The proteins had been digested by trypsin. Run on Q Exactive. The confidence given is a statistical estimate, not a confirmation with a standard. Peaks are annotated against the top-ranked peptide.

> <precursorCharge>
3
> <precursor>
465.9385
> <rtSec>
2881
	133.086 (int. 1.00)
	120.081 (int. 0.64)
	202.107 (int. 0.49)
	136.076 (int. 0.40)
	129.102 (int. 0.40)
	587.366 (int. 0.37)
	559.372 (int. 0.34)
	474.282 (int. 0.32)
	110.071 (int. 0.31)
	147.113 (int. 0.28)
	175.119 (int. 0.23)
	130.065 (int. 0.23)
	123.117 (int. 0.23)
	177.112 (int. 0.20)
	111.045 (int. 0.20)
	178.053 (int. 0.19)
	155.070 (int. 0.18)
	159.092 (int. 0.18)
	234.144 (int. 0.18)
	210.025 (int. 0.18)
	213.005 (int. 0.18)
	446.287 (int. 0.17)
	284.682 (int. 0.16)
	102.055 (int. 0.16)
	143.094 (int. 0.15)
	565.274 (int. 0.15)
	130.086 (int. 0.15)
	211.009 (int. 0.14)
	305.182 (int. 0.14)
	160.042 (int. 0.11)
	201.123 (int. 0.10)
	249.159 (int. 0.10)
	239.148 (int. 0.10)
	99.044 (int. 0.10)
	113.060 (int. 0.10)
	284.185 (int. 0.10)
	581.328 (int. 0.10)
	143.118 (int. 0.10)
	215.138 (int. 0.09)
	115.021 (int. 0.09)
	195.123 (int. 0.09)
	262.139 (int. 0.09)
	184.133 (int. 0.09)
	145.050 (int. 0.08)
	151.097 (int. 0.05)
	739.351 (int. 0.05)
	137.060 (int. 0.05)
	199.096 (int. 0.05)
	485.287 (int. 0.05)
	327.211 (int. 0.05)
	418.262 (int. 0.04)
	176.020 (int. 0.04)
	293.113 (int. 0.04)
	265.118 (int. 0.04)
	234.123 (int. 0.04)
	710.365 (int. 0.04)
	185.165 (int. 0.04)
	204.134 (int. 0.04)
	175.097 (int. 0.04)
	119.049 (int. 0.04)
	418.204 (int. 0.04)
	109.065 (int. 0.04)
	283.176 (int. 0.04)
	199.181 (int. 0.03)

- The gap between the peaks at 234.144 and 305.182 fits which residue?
  The gap comes to 71.038. The residue that fits is alanine (A), residue mass 71.037.

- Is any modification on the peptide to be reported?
  No modifications to list.

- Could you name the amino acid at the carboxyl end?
  Lysine (K)

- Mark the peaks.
  102.055 is imm. E; 109.065 is y2-NH3²⁺; 120.081 is imm. F; 129.102 is y1-H2O; 130.086 is y1-NH3; 136.076 is imm. Y; 147.113 is y1; 201.123 is y4-NH3²⁺; 234.144 is y2; 305.182 is y3; 327.211 is b3; 418.262 is y4; 446.287 is a4; 474.282 is b4; 559.372 is a5; 581.328 is y5; 587.366 is b5; 710.365 is y6

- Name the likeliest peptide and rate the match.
  RLGFLVEYIASK
Match probability: 0.99

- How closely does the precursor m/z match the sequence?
  Computed m/z 465.9380, giving +1.1 ppm error.

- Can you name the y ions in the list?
  y1, y2, y3, y4, y5 and y6.

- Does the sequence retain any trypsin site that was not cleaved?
  Yes: after R1 (1 in all).

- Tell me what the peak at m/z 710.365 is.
  What appears at m/z 710.365 is y6, namely the last 6 residues (EYIASK), charge 1+.